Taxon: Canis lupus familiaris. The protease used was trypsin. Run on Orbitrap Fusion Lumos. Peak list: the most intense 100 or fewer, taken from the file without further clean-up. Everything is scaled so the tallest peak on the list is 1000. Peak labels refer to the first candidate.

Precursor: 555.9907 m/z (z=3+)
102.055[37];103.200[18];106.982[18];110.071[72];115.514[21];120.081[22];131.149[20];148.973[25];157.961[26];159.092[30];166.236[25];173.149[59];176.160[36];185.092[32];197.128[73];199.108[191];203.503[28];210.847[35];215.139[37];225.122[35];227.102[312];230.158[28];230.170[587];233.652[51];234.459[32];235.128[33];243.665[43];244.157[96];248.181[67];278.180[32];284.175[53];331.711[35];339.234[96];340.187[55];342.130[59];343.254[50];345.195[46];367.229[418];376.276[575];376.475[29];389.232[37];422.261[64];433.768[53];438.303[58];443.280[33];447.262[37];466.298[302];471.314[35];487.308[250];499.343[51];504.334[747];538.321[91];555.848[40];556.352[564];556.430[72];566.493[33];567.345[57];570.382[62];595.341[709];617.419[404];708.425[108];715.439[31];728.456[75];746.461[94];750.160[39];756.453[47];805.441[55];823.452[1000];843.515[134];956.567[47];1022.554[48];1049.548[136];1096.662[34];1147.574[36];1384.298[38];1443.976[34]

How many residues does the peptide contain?
The peptide is 10 residues long.

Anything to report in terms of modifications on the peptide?
Yes. Reportable: a TMT 6/10/11-plex tag on the N-terminus and a TMT 6/10/11-plex tag on K10.

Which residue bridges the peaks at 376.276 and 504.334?
Difference 128.058, in line with glutamine (Q) (residue mass 128.059).

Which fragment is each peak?
376.276 y1 +K[+229.1629]
504.334 y2 +Q
617.419 y3 +I
746.461 y4 +E
843.515 y5 +P
422.261 y5^2
367.229 b1 +[+229.1629]-H
466.298 b2 +V
233.652 b2^2
595.341 b3 +E
708.425 b4 +I
823.452 b5 +D
1049.548 b7 +PE
487.308 y2-NH3
244.157 y2-NH3^2
728.456 y4-H2O
805.441 b5-H2O
339.234 a1
438.303 a2
567.345 a3
199.108 PE-CO internal
227.102 PE internal
340.187 PEI internal
342.130 DPE internal
102.055 immonium E
110.071 immonium H
230.170 cleaved tag
131.149 reporter ion

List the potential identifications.
* [+229.1629]-HVEIDPEIQK[+229.1629] [99%]

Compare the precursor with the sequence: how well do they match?
0.0 ppm, based on a calculated m/z of 555.9907.

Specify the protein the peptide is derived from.
Keratin 4 (KRT77, A0A8P0TT43), residues 131 to 140 (other genes whose proteins hold it: 1).

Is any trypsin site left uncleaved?
Missed cleavages: none.

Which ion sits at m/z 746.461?
m/z 746.461 is y4: the last 4 residues (EIQK), charge 1+.